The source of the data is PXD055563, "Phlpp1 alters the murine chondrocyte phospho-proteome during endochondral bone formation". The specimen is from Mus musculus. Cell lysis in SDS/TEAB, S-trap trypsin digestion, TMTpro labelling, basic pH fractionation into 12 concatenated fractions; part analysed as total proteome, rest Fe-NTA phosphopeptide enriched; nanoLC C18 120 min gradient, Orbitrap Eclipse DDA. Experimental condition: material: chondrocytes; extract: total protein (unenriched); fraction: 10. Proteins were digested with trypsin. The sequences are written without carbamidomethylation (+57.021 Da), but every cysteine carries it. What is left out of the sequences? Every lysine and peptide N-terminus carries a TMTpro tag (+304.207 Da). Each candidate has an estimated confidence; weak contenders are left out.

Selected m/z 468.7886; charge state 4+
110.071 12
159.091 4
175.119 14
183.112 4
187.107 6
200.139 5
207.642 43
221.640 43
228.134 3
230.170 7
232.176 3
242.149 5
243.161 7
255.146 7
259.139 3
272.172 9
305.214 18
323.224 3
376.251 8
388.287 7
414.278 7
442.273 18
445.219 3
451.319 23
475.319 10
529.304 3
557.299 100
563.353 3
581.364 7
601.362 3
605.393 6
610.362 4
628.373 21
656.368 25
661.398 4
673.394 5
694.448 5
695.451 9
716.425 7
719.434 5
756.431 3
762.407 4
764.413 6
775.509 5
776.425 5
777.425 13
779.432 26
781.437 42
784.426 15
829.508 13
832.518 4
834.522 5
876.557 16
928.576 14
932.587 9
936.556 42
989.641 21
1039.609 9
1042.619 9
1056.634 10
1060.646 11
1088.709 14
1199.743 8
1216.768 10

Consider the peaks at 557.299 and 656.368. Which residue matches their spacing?
Gap of 99.069 observed, consistent with residue mass 99.068 for valine (V).

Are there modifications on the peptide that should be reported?
No modification to report.

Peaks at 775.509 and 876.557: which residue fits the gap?
The residue mass of threonine (T) is 101.048, which matches the gap of 101.048.

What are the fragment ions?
{"110.071": "imm. H", "175.119": "y1", "200.139": "internal VQ-CO", "221.640": "b1^2+", "228.134": "internal VQ", "255.146": "y2-NH3", "272.172": "y2", "305.214": "cleaved tag", "414.278": "a1", "442.273": "b1", "529.304": "a2", "557.299": "b2", "605.393": "internal TAK", "628.373": "a3", "656.368": "b3", "756.431": "a4", "775.509": "y4", "784.426": "b4", "876.557": "y5", "989.641": "y6", "1088.709": "y7", "1199.743": "y8-NH3", "1216.768": "y8"}

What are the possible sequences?
HDVQVLTAKPR
Est. probability: 99%
Not ruled out: -

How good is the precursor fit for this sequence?
The theoretical m/z is 468.7882, which gives an error of +0.8 ppm.

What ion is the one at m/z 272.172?
The ion y2 accounts for m/z 272.172: the last 2 residues (PR), charge 1+.

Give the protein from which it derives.
Chondroitin sulfate proteoglycan 4 (Cspg4, Q8VHY0), residues 2260 to 2270.